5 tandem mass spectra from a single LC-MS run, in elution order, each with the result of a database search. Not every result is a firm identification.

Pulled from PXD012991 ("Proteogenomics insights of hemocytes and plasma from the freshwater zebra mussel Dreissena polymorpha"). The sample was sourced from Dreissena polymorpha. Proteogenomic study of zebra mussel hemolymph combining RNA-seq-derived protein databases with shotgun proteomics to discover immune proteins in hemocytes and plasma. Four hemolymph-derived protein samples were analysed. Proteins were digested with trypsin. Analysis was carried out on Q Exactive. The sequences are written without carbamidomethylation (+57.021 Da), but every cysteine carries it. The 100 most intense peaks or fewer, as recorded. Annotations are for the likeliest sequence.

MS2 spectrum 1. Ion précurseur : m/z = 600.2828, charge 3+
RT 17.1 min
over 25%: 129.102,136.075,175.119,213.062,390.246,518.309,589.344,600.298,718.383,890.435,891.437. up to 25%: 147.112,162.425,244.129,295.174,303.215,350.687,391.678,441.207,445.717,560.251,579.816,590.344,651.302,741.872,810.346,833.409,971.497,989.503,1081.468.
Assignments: nothing assigned
Suggested sequence: none found

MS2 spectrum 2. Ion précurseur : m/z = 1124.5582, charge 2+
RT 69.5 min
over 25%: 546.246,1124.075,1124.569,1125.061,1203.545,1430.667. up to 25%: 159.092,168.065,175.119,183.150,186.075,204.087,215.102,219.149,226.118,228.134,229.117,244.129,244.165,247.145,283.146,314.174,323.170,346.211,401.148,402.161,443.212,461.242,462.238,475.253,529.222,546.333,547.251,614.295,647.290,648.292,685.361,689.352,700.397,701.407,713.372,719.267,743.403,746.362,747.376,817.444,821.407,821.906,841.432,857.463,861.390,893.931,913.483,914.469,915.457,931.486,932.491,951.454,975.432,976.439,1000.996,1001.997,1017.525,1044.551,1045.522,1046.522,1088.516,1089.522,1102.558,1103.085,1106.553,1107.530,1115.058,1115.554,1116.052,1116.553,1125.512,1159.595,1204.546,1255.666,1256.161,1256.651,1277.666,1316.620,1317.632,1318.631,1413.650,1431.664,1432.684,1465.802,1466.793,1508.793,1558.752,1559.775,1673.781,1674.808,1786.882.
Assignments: y1 +R (175.12), y4 +PNC (546.25), y5 +T (647.29), y6 +V (746.36), y7 +D (861.39), y8 +N (975.43), y9 +I (1088.52), y10 +D (1203.55), y11 +I (1316.62), y12 +N (1430.67), y13 +K (1558.75), y14 +D (1673.78), y15 +L (1786.88), y15++ (893.93), y16++ +D (951.45), y17++ +V (1001.00), b2 +FV (247.15), b3 +V (346.21), b4 +D (461.24), b6 +LD (689.35), b7 +K (817.44), b8 +N (931.49), b10 +ID (1159.60), y4-NH3 (529.22), y12-NH3 (1413.65), b8-H2O (913.48), b8-NH3 (914.47), b11-NH3 (1255.67), b12-NH3++ (685.36), a2 (219.15), p-H2O++ (1115.06), p-NH3++ (1115.55), int. VD (215.10), int. NI (228.13), int. DL (229.12), int. DK (244.13), int. VVD (314.17), int. VDLD (443.21), y4 M+1 (547.25), y5 M+1 (648.29), b8 M+1 (932.49), y8 M+1 (976.44), y9 M+1 (1089.52), p-NH3++ M+1 (1116.05), p-NH3++ M+2 (1116.55), y10 M+1 (1204.55), y11 M+1 (1317.63), y11 M+2 (1318.63), y12 M+1 (1431.66)
Suggested sequence: FVVDLDKNIDINDVTPNCR via the M+1 peak
Certainty: 0.99
Other possibilities: none
Intensity explained: 53%; Protein's organism: Dreissena polymorpha

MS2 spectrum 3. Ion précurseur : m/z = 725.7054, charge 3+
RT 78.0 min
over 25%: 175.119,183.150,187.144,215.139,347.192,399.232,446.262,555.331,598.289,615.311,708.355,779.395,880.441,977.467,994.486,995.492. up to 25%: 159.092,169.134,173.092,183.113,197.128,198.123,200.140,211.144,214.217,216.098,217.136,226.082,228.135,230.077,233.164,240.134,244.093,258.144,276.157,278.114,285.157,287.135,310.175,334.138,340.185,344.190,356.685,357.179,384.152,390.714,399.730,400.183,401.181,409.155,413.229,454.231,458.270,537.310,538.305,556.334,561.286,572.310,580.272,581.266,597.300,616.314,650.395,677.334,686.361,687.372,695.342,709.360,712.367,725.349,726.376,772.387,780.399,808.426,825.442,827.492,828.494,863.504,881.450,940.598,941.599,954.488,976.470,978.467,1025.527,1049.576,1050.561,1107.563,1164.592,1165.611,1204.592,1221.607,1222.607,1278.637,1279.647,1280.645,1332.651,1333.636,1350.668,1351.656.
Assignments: y2 +EK (276.16), y3 +A (347.19), y4 +V (446.26), y5 +D (561.29), y6 +F (708.36), y7 +A (779.40), y8 +T (880.44), y9 +N (994.49), y10 +L (1107.56), y11 +N (1221.61), y12 +E (1350.67), b2 +LT (215.14), b5 +K[Carbamyl]DN (615.31), b6 +P (712.37), b6++ (356.69), b7 +I (825.44), b7++ (413.23), b8 +E (954.49), y2-H2O (258.14), y9-H2O (976.47), y9-NH3 (977.47), y11-NH3 (1204.59), y12-H2O (1332.65), y12-NH3 (1333.64), y14-NH3++ (772.39), b2-H2O (197.13), b5-H2O (597.30), b5-NH3 (598.29), b6-NH3 (695.34), b7-NH3 (808.43), b10-NH3 (1164.59), b11-NH3 (1278.64), a2 (187.14), int. TA (173.09), int. PI-CO (183.15), int. NL-CO (200.14), int. PI (211.14), int. NT (216.10), int. EN-H2O (226.08), int. NL (228.14), int. DN (230.08), int. EN (244.09), int. K[Carbamyl]D (287.14), int. AFD (334.14), int. PIE (340.19), int. IEN (357.18), int. K[Carbamyl]DN (401.18), int. NPIE (454.23), b5 M+1 (616.31), y6 M+1 (709.36), y7 M+1 (780.40), y8 M+1 (881.45), y9-NH3 M+1 (978.47), y9 M+1 (995.49), y11 M+1 (1222.61), b11-NH3 M+1 (1279.65), b11-NH3 M+2 (1280.65)
Suggested sequence: LTK[Carbamyl]DNPIENLNTAFDVAEK
Certainty: 0.85
Other possibilities: anything else (0.15)
Intensity explained: 67%; Protein's organism: Dreissena polymorpha

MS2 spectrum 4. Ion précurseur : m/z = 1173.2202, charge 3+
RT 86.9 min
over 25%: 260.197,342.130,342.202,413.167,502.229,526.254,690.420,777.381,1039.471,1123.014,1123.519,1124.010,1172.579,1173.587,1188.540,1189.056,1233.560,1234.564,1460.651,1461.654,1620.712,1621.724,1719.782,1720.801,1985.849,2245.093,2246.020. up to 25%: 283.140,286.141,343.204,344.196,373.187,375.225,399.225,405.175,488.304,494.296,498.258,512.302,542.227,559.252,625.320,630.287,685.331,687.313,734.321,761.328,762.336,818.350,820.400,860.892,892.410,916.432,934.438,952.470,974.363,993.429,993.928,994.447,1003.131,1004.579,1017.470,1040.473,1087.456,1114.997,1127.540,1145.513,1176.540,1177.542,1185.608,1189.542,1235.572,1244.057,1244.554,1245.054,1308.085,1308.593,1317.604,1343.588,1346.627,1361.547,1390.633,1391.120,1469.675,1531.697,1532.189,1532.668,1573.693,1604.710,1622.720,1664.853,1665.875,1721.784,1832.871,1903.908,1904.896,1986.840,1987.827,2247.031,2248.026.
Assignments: y2 +IK (260.20), y3 +D (375.23), y4 +L (488.30), y6 +CE (777.38), y7 +D (892.41), y8 +F (1039.47), y9 +H (1176.54), y10 +G (1233.56), y11 +I (1346.63), y13 +CN (1620.71), y14 +V (1719.78), y15 +I (1832.87), y16 +A (1903.91), y16++ (952.47), y19++ +PED (1123.01), y20++ +M (1188.54), y23++ +FEQ (1390.63), y26++ +GPQ (1531.70), b3 +DII (342.20), b5 +LG (512.30), y21-NH3++ (1244.06), y22-H2O++ (1308.09), b5-H2O (494.30), int. GPQ (283.14), int. PED (342.13), int. PQF (373.19), int. DAIV (399.23), int. QFE (405.18), int. PEDA (413.17), int. PQFE (502.23), int. PEDAI (526.25), int. PEDAIV (625.32), int. PQFEQ (630.29), int. PQFEQM (761.33), b3 M+1 (343.20), int. PQFEQM M+1 (762.34), y8 M+1 (1040.47), y19++ M+1 (1123.52), y9 M+1 (1177.54), y10 M+1 (1234.56), y10 M+2 (1235.57), y21-NH3++ M+1 (1244.55), y21-NH3++ M+2 (1245.05), y22-H2O++ M+1 (1308.59), y26++ M+1 (1532.19), y13 M+1 (1621.72), y13 M+2 (1622.72), y16 M+1 (1904.90)
Suggested sequence: DIILGPQFEQMPEDAIVCNIGHFDCELDIK via the M+1 peak
Certainty: 0.95
Other possibilities: none
Intensity explained: 56%; Protein's organism: Dreissena polymorpha

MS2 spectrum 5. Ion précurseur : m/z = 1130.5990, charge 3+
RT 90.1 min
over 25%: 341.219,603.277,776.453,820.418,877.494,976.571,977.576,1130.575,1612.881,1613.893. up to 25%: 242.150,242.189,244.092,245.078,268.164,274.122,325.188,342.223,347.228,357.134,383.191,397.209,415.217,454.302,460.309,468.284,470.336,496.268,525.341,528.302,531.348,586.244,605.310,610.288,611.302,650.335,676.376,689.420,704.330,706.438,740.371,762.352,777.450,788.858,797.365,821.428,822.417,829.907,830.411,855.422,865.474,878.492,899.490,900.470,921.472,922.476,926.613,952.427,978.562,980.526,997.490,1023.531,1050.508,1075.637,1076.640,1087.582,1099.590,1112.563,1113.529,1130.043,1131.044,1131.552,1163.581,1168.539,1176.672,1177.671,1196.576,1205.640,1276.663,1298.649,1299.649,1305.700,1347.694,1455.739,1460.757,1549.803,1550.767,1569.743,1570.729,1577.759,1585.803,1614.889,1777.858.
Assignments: y3 +SLK (347.23), y4 +L (460.31), y5 +A (531.35), y7 +TG (689.42), y8 +S (776.45), y9 +T (877.49), y10 +V (976.57), y11 +V (1075.64), y12 +T (1176.67), y13 +E (1305.70), y15 +DE (1549.80), b3 +NIL (341.22), b4 +I (454.30), b5 +A (525.34), b9 (899.49), b11 +VT (1099.59), y21-H2O++ (1087.58), b10-H2O (980.53), int. GAL (242.15), int. PGI (268.16), int. PGID (383.19), int. PGIDID (611.30), b3 M+1 (342.22), y8 M+1 (777.45), y9 M+1 (878.49), y10 M+1 (977.58), y11 M+1 (1076.64), y12 M+1 (1177.67)
Suggested sequence: NILIATGSEVTPFPGIDIDEETVVTSTGALSLK via the M+2 peak
Certainty: 0.99
Other possibilities: none
Intensity explained: 36%; Protein's organism: Dreissena polymorpha